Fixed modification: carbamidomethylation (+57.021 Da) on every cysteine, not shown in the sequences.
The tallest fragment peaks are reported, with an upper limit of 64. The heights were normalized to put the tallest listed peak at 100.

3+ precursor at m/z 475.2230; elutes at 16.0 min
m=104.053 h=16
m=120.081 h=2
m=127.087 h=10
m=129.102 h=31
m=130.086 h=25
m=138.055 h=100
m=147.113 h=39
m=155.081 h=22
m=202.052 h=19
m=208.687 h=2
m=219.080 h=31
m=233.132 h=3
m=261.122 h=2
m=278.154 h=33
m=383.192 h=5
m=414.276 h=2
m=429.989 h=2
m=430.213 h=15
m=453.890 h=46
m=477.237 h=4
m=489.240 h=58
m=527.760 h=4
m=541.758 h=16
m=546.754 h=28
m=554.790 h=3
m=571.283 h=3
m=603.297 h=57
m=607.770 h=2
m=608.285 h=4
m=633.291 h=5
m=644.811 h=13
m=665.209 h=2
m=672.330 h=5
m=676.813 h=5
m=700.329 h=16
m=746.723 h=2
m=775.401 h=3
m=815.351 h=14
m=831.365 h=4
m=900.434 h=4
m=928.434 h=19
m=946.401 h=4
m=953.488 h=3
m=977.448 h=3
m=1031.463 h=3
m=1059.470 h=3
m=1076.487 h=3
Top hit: AM(ox)IDSRTPEEMK
Confidence: 0.99
Formula: C57H98N16O22S2 | Theoretical neutral mass: 1422.6483 Da | Mass error: -0.8 ppm | Cleavages seen: 7 of 11 | Protein match: Ras GTPase-activating-like protein IQGAP2 (IQGAP2, Q13576) | Location: 1343-1354 | Taxon: Homo sapiens | Measured neutral mass: 1422.647 Da
Identified fragments: 104.053 immonium M; 129.102 y1-H2O; 130.086 y1-NH3; 147.113 y1; 155.081 b2-CH4SO; 219.080 b2; 278.154 y2; 383.192 b4-CH4SO; 453.890 p-CH4SO³⁺; 489.240 y8²⁺; 546.754 y9²⁺; 603.297 y10²⁺; 633.291 y5; 644.811 y11-CH4SO²⁺; 676.813 y11²⁺

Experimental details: The sample derives from Homo sapiens. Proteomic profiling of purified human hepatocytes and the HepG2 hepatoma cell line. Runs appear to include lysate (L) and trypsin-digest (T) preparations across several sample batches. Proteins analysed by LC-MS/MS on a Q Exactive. Sample details: method: Q Exactive, LC-MS/MS. Enzyme: trypsin. Fragmented using HCD.